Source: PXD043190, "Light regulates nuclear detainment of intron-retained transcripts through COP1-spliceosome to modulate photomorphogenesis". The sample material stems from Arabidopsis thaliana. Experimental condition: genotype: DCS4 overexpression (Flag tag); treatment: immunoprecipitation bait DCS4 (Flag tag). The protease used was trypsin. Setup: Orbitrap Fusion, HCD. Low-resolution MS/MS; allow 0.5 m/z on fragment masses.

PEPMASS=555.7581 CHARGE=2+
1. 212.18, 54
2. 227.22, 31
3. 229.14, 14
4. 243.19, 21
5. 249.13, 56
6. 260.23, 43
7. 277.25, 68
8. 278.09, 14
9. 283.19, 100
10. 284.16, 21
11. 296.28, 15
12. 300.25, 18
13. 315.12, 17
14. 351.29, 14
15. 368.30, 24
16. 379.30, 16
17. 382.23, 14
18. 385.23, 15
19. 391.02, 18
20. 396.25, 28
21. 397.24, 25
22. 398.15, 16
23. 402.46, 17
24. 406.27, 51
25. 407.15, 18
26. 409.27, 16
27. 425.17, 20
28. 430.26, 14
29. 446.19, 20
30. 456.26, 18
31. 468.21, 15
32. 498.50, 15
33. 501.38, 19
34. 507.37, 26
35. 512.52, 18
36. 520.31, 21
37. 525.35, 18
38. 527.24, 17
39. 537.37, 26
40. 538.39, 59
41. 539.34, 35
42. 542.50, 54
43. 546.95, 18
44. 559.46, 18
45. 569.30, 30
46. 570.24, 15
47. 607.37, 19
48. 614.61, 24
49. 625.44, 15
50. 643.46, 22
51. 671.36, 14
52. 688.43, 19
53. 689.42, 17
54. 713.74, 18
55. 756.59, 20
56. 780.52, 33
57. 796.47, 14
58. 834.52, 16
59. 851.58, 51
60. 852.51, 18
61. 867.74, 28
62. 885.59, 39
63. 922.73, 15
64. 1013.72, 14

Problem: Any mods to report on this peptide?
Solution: None to report.

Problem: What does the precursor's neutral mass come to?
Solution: 1109.502 Da, from (m/z − 1.00728) × 2.

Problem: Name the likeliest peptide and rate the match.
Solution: FEEYPNALQ
Estimated confidence: 90%

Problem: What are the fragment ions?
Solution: 260.23 = y2 +LQ, 542.50 = y5 +PNA, 834.52 = y7 +EY, 277.25 = b2 +FE, 406.27 = b3 +E, 569.30 = b4 +Y, 780.52 = b6 +PN, 851.58 = b7 +A, 525.35 = y5-NH3, 688.43 = y6-NH3, 249.13 = a2, 546.95 = precursor-H2O++, 407.15 = b3 iso1, 570.24 = b4 iso1, 852.51 = b7 iso1

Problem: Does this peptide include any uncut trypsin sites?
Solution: No, none.